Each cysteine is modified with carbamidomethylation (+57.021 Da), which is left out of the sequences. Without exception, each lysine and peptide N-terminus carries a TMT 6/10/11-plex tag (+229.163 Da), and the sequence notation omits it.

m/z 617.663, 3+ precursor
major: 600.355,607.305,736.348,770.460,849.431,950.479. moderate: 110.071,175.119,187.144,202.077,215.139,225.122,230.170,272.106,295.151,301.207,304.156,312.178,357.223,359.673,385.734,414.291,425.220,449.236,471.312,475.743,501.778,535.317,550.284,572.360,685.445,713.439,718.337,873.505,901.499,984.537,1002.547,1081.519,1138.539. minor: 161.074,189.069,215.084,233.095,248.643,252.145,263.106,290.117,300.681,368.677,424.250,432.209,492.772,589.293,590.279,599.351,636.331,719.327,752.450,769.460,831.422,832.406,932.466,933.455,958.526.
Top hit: ALGELGMTLEGTHHR (99%)
Modifications: only the fixed ones | Formula: C76[13C]4H132N23[15N]O24S | Theoretical neutral mass: 1849.9672 Da | Matched intensity: 91% | Measured neutral mass: 1849.967 Da | Stretches of unproven order: none
Identified fragments: {"110.071": "imm H", "161.074": "internal GM-CO", "175.119": "y1", "187.144": "internal TL-CO", "189.069": "internal GM", "215.084": "internal MT-H2O", "215.139": "internal TL", "225.122": "y3++", "230.170": "cleaved tag", "233.095": "internal MT", "272.106": "internal GMT-H2O", "290.117": "internal GMT", "295.151": "y2-NH3", "301.207": "b1", "304.156": "y5++", "312.178": "y2", "359.673": "y6-H2O++", "368.677": "y6++", "414.291": "b2", "425.220": "y7++", "432.209": "y3-NH3", "449.236": "y3", "471.312": "b3", "475.743": "y8++", "550.284": "y4", "572.360": "a4", "589.293": "y5-H2O", "590.279": "y5-NH3", "600.355": "b4", "607.305": "y5", "685.445": "a5", "713.439": "b5", "718.337": "y6-H2O", "719.327": "y6-NH3", "736.348": "y6", "752.450": "b6-H2O", "770.460": "b6", "831.422": "y7-H2O", "832.406": "y7-NH3", "849.431": "y7", "873.505": "a7", "901.499": "b7", "932.466": "y8-H2O", "933.455": "y8-NH3", "950.479": "y8", "984.537": "b8-H2O", "1002.547": "b8", "1081.519": "y9", "1138.539": "y10"}

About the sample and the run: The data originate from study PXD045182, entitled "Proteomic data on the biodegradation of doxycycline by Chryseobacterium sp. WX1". The specimen is from Chryseobacterium sp. P567. Cleaved with trypsin. Instrument: Orbitrap Exploris 480, HCD.